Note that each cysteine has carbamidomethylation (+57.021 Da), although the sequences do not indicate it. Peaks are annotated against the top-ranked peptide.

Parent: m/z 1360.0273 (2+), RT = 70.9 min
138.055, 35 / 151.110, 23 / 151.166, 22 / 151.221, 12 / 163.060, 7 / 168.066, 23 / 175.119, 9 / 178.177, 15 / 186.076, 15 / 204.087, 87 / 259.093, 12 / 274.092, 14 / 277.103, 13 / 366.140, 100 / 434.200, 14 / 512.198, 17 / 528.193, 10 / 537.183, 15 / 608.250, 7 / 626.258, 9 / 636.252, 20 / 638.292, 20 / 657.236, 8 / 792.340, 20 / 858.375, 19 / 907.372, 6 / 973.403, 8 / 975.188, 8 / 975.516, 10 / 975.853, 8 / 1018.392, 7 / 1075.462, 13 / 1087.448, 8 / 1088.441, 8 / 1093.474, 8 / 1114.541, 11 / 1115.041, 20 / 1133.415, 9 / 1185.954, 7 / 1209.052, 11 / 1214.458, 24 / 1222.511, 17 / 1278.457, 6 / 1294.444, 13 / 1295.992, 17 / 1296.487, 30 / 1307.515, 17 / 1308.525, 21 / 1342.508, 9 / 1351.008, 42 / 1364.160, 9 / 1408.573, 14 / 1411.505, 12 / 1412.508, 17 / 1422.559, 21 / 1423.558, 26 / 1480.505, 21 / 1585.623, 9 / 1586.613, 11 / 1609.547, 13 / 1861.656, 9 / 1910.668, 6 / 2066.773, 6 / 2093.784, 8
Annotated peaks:
m/z 175.119: y1
m/z 434.200: y4
m/z 638.292: y6
m/z 858.375: y8
m/z 973.403: y9
m/z 1088.441: y10
m/z 1308.525: y12
m/z 1423.558: y13
m/z 1586.613: y14
m/z 2093.784: y19
m/z 1185.954: y22²⁺
m/z 1214.458: y23²⁺
m/z 1295.992: y24²⁺
m/z 626.258: b7
m/z 1018.392: b11
m/z 1133.415: b12
m/z 1296.487: b13
m/z 1411.505: b14
m/z 1861.656: b18
m/z 608.250: b7-H2O
m/z 1278.457: b13-H2O
m/z 1351.008: prec-H2O²⁺
m/z 1412.508: b14+i
Match: GAYGGGYGGYDDYN(deam)GYN(deam)DGYGFGSDR - 0.55 or GAYGGGYGGYDDYN(deam)GYNDGYGFGSDR as its M+1 isotope - 0.25 or GAYGGGYGGYDDYNGYN(deam)DGYGFGSDR as its M+1 isotope - 0.05
Either deamidation, or the instrument picked a heavier isotope.
Measured neutral mass: 2718.040 Da

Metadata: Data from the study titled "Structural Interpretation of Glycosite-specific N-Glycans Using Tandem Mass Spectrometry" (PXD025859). Recorded for this sample: organism: Mus musculus; material: brain; treatment: hexosaminidase. Proteolysis was carried out with trypsin. Instrument = Orbitrap Fusion Lumos; fragmentation = HCD.